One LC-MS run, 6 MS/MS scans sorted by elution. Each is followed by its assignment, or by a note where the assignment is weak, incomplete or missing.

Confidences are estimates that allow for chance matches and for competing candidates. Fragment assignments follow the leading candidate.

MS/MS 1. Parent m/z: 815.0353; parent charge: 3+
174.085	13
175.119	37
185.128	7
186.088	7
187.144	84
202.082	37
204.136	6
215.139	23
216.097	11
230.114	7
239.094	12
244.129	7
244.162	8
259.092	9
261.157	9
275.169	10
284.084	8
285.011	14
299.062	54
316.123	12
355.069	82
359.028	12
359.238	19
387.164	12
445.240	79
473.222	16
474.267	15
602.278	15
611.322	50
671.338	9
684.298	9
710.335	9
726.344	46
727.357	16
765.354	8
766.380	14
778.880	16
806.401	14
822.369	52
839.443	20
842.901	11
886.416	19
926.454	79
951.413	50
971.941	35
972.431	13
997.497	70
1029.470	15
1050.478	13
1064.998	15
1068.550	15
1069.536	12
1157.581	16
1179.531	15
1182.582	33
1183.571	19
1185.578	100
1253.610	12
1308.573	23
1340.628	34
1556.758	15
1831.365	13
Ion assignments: y1 = 175.119, y3 = 359.238, y4 = 474.267, y5 = 611.322, y6 = 726.344, y7 = 839.443, y8 = 926.454, y9 = 997.497, y10 = 1068.550, y11 = 1182.582, y12 = 1253.610, y15 = 1556.758, y15^2 = 778.880, y16^2 = 842.901, y17^2 = 886.416, y19^2 = 971.941, b2 = 202.082, b3 = 316.123, b4 = 387.164, a2 = 174.085, AAS internal = 230.114
Top hit: NSNANGNSQSQ(deam)SANAASIDHDAIR
Match confidence: weak
Could also be: NSNANGNSQSQSAN(deam)AASIDHDAIR, weak; NSNANGNSQ(deam)SQSANAASIDHDAIR, very weak
Too few site-determining ions to place the modification firmly.
Source protein: Spo76 protein (SPO76, Q9UVY6); Position in protein: 603-626; Organism: Sordaria macrospora; Precursor neutral mass: 2442.084 Da

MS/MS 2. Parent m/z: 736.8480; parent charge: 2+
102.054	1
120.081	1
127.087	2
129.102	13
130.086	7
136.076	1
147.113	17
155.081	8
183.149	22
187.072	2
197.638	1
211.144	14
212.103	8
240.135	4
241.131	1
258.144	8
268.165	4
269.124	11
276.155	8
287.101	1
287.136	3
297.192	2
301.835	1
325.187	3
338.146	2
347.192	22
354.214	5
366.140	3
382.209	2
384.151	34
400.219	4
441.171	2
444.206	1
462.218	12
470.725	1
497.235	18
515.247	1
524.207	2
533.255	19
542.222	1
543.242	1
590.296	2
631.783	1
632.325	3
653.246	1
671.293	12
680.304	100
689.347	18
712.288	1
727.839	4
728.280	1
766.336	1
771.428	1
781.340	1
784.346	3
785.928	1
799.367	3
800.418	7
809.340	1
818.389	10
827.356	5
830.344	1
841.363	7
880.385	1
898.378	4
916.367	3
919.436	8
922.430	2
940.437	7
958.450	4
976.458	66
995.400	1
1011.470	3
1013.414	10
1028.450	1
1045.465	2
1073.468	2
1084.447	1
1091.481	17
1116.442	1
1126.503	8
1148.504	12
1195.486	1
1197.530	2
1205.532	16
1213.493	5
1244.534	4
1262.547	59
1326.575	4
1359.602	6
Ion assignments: y1 = 147.113, y2 = 276.155, y3 = 347.192, y4 = 462.218, y5 = 533.255, y6 = 632.325, y7 = 689.347, y8 = 818.389, y9 = 919.436, y10 = 976.458, y11 = 1091.481, y12 = 1148.504, y13 = 1205.532, y14 = 1262.547, y14^2 = 631.783, y15 = 1359.602, y15^2 = 680.304, b2 = 211.144, b3 = 268.165, b4 = 325.187, b5 = 382.209, b6 = 497.235, b9 = 784.346, b10 = 841.363, b11 = 940.437, b12 = 1011.470, b13 = 1126.503, b14 = 1197.530, b15 = 1326.575, y1-H2O = 129.102, y1-NH3 = 130.086, y2-H2O = 258.144, y4-H2O = 444.206, y5-H2O = 515.247, y10-H2O = 958.450, y11-H2O = 1073.468, y14-H2O = 1244.534, y15-H2O^2 = 671.293, b9-H2O = 766.336, b11-H2O = 922.430, a2 = 183.149, a4 = 297.192, a5 = 354.214, p-H2O^2 = 727.839, PG-CO internal = 127.087, PG internal = 155.081, EG internal = 187.072, PGG internal = 212.103, PGGG internal = 269.124, GGGN(deam) internal = 287.101, PGGGN(deam) internal = 384.151, PGGGN(deam)G internal = 441.171, imm E = 102.054
Top hit: LPGGGN(deam)GTEGVADAEK
Match confidence: very strong
PTMs: deamidation on N6; Error: +1.6 ppm; Cleavages seen: 15 of 15; Source protein: glucan endo-1,3-beta-D-glucosidase (SMACR_03868, A0A8S8ZQ42); Position in protein: 446-461; Organism: Sordaria macrospora; Precursor neutral mass: 1471.681 Da

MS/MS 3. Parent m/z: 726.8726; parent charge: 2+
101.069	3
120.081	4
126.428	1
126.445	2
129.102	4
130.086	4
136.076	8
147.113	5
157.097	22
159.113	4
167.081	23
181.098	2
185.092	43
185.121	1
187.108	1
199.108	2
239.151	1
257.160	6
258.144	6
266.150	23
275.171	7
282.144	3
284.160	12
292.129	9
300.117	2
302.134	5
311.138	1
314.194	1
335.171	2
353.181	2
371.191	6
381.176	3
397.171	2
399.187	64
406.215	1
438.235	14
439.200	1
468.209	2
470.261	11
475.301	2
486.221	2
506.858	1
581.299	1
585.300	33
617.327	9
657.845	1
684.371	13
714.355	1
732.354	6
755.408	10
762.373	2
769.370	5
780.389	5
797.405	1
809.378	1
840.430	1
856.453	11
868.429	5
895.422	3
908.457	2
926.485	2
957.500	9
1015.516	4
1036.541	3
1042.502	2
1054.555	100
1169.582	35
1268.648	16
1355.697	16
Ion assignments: y1 = 147.113, y2 = 275.171, y3 = 438.235, y4 = 585.300, y5 = 684.371, y6 = 755.408, y7 = 856.453, y8 = 957.500, y9 = 1054.555, y10 = 1169.582, y11 = 1268.648, b2 = 185.092, b3 = 284.160, b4 = 399.187, b8 = 769.370, b10 = 1015.516, y1-H2O = 129.102, y1-NH3 = 130.086, y2-H2O = 257.160, y2-NH3 = 258.144, y9-H2O = 1036.541, b2-H2O = 167.081, b3-H2O = 266.150, b4-H2O = 381.176, a2 = 157.097, a4 = 371.191, SV-CO internal = 159.113, PT-H2O internal = 181.098, SV internal = 187.108, PT internal = 199.108, YQ internal = 292.129, SVD internal = 302.134, FY internal = 311.138, FYQ internal = 439.200, PTTAV internal = 470.261, PTTAVF internal = 617.327, imm Q = 101.069, imm F = 120.081, imm Y = 136.076
Top hit: PSVDPTTAVFYQK
Match confidence: very strong
PTMs: none; Error: +0.7 ppm; Cleavages seen: 11 of 12; Source protein: APP protein (app, Q50JB7); Position in protein: 3-15; Organism: Sordaria macrospora; Precursor neutral mass: 1451.731 Da

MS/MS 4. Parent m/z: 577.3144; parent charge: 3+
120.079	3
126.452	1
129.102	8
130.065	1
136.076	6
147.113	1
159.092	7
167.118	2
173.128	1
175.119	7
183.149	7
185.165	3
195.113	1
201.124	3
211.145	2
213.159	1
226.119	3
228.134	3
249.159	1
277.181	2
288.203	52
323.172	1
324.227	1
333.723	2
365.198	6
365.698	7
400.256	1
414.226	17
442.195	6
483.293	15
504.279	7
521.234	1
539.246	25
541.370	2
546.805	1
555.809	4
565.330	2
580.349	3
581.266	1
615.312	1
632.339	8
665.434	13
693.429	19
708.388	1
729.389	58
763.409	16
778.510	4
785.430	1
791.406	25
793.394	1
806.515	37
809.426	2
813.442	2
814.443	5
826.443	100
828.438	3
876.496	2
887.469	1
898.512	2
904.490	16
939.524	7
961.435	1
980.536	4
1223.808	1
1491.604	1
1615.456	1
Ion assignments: y1 = 175.119, y2 = 288.203, y4 = 504.279, y5 = 632.339, y6 = 729.389, y6^2 = 365.198, y7 = 826.443, y8 = 939.524, b4 = 400.256, b5 = 581.266, b7 = 791.406, b8 = 904.490, y5-NH3 = 615.312, b5-H3PO4 = 483.293, b6-H3PO4 = 580.349, b7-H3PO4 = 693.429, b8-H3PO4 = 806.515, b8-NH3 = 887.469, a7 = 763.409, a8 = 876.496, PP-CO internal = 167.118, LS-CO internal = 173.128, PI-CO internal = 183.149, PP internal = 195.113, LS internal = 201.124, PI internal = 211.145, PQ internal = 226.119, PPQ internal = 323.172, PIL internal = 324.227, PQTD internal = 442.195, PPQTD internal = 539.246
Top hit: KLSAT(ph)PILPPQTDLR
Match confidence: very strong
PTMs: phosphorylation on T5; Error: +2.2 ppm; Cleavages seen: 9 of 14; Source protein: Ankyrin repeat protein nuc-2 (SMACR_06722, A0A8S8ZSB0); Position in protein: 33-47; Organism: Sordaria macrospora; Precursor neutral mass: 1728.921 Da

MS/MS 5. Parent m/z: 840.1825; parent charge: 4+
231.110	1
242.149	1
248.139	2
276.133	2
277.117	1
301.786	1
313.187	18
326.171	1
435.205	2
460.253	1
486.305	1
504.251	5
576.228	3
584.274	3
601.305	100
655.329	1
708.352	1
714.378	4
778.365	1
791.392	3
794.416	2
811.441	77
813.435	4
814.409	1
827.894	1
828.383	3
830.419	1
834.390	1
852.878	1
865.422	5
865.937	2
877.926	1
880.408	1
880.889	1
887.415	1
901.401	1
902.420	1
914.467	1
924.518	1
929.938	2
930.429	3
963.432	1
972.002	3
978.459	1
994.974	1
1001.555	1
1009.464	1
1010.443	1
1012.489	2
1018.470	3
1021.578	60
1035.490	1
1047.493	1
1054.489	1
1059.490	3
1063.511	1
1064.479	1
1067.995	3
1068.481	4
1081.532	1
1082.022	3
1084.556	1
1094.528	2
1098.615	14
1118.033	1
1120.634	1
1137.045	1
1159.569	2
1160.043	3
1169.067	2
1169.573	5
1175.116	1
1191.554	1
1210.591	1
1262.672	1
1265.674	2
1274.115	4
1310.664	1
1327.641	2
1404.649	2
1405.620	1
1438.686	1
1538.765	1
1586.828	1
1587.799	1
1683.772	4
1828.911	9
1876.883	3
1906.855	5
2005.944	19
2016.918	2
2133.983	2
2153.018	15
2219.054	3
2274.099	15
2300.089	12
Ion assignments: y5 = 504.251, y6 = 601.305, y7 = 714.378, y8 = 811.441, y9 = 924.518, y10 = 1021.578, y11 = 1120.634, b3 = 313.187, b4 = 460.253, b9 = 1009.464, y6-NH3 = 584.274, y8-NH3 = 794.416, b22-H2O = 2219.054, b23-H2O^2 = 1159.569, b23-NH3^2 = 1160.043, IQ internal = 242.149, QF-CO internal = 248.139, QF internal = 276.133, FE internal = 277.117
Top hit: AIQFGFEESPAITHSTPHAAGSVPIPIPGSNAR selected as M+1
Match confidence: strong
PTMs: none; Cleavages seen: 10 of 32; Source protein: MIF4G domain-containing protein (SMACR_02142, A0A8S8ZRA9); Position in protein: 117-149; Organism: Sordaria macrospora; Precursor neutral mass: 3356.701 Da (M+1 peak)

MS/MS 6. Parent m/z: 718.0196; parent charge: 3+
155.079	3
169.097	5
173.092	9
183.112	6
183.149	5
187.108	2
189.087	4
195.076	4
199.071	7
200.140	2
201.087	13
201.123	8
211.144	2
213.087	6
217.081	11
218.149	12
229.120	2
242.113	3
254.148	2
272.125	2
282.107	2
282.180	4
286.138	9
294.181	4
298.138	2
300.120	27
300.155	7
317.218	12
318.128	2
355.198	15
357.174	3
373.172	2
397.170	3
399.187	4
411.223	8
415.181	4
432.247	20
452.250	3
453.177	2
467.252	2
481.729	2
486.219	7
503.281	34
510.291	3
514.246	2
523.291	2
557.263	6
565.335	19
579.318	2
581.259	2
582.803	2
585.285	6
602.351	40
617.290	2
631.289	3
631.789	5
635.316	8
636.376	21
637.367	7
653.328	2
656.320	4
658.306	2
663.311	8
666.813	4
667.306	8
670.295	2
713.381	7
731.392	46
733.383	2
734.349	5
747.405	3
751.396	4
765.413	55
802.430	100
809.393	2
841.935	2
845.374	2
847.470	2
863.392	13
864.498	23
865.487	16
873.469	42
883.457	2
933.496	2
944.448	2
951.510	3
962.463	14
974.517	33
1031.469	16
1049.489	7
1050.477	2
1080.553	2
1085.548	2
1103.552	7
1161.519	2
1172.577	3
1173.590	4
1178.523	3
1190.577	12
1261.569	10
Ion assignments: y2 = 218.149, y3 = 317.218, y4 = 432.247, y5 = 503.281, y6 = 602.351, y7 = 731.392, y8 = 802.430, y9 = 873.469, y10 = 974.517, y11 = 1103.552, y12 = 1190.577, b2 = 201.123, b4 = 453.177, b6 = 663.311, b7 = 734.349, b8 = 863.392, b9 = 962.463, b10 = 1049.489, b11 = 1178.523, y2-H2O = 200.140, y7-H2O = 713.381, y11-H2O = 1085.548, y12-H2O = 1172.577, y17-NH3^2 = 841.935, b2-H2O = 183.112, b3-H2O = 254.148, b4-H3PO4 = 355.198, b5-H3PO4 = 452.250, b6-H3PO4 = 565.335, b7-H3PO4 = 636.376, b8-H3PO4 = 765.413, b8-H2O = 845.374, b9-H2O = 944.448, b10-H3PO4 = 951.510, b10-H2O = 1031.469, b11-H3PO4 = 1080.553, b12-H2O = 1261.569, a6 = 635.316, VS-H2O internal = 169.097, TA internal = 173.092, PI-CO internal = 183.149, VS internal = 187.108, SE-CO internal = 189.087, SE-H2O internal = 199.071, AE internal = 201.087, PI internal = 211.144, SE internal = 217.081, EV internal = 229.120, AAE internal = 272.125, PIA internal = 282.180, VAD internal = 286.138, SET-H2O internal = 300.120, AEV internal = 300.155, SET internal = 318.128, ADVA internal = 357.174, ETAA internal = 373.172, PIAE internal = 411.223, EVAD internal = 415.181, PIAEV internal = 510.291, y12-H2O+i = 1173.590
Top hit: LSAT(ph)PIAEVSETAAEVADVAK
Match confidence: moderate
Could also be: LS(ph)ATPIAEVSETAAEVADVAK, very weak
Too few site-determining ions to place the modification firmly.
Source protein: AMP-activated protein kinase glycogen-binding domain-containing protein (SMACR_07073, A0A8S8ZLW7); Position in protein: 956-976; Organism: Sordaria macrospora; Precursor neutral mass: 2151.037 Da

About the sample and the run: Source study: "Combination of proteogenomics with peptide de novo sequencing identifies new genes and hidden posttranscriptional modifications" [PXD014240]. The sample was obtained from Sordaria macrospora. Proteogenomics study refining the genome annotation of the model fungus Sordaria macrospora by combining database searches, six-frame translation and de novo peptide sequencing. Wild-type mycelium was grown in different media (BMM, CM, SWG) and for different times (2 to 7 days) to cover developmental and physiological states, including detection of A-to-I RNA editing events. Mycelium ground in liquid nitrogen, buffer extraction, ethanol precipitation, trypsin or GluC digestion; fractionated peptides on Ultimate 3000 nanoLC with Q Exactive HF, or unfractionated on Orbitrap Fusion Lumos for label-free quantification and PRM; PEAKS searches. The digest was prepared with trypsin.